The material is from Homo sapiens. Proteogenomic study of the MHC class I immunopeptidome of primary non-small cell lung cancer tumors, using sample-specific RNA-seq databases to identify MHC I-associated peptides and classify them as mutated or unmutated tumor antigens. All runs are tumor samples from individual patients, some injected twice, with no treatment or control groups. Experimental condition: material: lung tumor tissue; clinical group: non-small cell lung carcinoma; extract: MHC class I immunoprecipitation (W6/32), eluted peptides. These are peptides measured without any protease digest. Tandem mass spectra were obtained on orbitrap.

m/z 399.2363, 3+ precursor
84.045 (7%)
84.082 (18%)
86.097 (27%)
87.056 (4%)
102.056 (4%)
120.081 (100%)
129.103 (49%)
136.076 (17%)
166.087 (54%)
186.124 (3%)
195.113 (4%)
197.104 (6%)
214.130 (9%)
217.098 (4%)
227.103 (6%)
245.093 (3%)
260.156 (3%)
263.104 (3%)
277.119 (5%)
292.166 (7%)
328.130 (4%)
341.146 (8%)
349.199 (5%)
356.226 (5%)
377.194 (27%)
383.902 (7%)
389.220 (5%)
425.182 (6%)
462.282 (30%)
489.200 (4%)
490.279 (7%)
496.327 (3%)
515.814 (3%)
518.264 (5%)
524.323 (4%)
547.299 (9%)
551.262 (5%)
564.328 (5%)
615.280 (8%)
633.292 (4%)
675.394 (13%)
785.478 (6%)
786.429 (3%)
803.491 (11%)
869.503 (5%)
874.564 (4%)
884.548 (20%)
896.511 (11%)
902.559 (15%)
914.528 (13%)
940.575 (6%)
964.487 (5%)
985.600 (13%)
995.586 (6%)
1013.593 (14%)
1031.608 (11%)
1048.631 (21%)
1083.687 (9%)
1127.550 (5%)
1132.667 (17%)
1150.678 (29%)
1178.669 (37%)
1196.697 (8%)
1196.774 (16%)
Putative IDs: {"GRYLGKKVQF": "99%"}
Mods: none
Elemental formula: C56H90N16O13
Error: -0.2 ppm
Cleavages seen: 8 of 9
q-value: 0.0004
Residues the ladder does not order: G1-R2
Assigned peaks:
166.09 y1
214.13 b2
377.19 b3
490.28 b4
547.30 b5
675.39 b6
803.49 b7
902.56 b8
515.81 b9²⁺
277.12 y2-NH3
197.10 b2-NH3
785.48 b7-H2O
884.55 b8-H2O
1013.59 b9-NH3
349.20 a3
462.28 a4
874.56 a8
186.12 int GK
84.05 imm. Q-NH3
84.08 imm. K-NH3
86.10 imm. L/I
120.08 imm. F
136.08 imm. Y